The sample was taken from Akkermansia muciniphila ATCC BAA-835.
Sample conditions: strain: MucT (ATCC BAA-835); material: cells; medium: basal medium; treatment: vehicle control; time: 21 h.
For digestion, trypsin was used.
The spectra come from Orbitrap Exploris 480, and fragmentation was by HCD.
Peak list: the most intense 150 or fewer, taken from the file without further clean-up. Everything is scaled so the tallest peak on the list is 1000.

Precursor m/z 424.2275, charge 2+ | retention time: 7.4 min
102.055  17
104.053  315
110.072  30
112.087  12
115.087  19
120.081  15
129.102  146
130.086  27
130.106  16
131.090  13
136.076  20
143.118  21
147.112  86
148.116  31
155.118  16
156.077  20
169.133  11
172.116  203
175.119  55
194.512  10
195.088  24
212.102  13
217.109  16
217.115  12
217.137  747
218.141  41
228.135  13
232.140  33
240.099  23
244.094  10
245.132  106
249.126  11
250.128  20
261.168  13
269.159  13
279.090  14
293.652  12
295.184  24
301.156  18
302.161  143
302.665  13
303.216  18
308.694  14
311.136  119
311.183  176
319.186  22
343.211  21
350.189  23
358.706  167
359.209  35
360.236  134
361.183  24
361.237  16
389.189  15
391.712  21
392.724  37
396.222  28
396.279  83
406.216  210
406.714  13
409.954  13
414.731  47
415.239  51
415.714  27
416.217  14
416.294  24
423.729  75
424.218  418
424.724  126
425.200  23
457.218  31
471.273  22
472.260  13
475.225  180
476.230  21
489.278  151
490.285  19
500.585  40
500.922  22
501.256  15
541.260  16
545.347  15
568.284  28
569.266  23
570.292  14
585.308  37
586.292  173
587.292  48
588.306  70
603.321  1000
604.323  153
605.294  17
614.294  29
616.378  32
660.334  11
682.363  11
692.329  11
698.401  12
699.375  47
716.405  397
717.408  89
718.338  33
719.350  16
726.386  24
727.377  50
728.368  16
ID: MLNEGRK
Estimated probability: 99%
Calculated monoisotopic mass: 846.4382 Da; Mass error: +2.7 ppm; Backbone bonds with an ion: 6 of 6; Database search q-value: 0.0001; Source protein: Aspartate-semialdehyde dehydrogenase (asd, B2URK5); Protein's organism: Akkermansia muciniphila; Measured neutral mass: 846.440 Da; Order taken from the database: none
Ions assigned:
ion	m/z
immonium E	102.055
immonium M	104.053
immonium R-NH3	112.087
y(1)-H2O	129.102
y(1)-NH3	130.086
y(1)-H2O iso1	130.106
y(1)	147.112
a(2)	217.137
a(2) iso1	218.141
int(LN)	228.135
int(NE)	244.094
b(2)	245.132
y(5)-NH3²⁺	293.652
y(5)²⁺	302.161
y(5)²⁺ iso1	302.665
y(2)	303.216
y(3)-NH3	343.211
y(6)-NH3²⁺	350.189
y(6)²⁺	358.706
y(6)²⁺ iso1	359.209
y(3)	360.236
y(3) iso1	361.237
precursor-NH3²⁺	415.714
precursor-NH3²⁺ iso1	416.217
int(NEGR)	457.218
y(4)	489.278
y(4) iso1	490.285
y(5)-H2O	585.308
y(5)-NH3	586.292
y(5)-NH3 iso1	587.292
y(5)	603.321
y(5) iso1	604.323
y(6)-H2O	698.401
y(6)-NH3	699.375
y(6)	716.405
y(6) iso1	717.408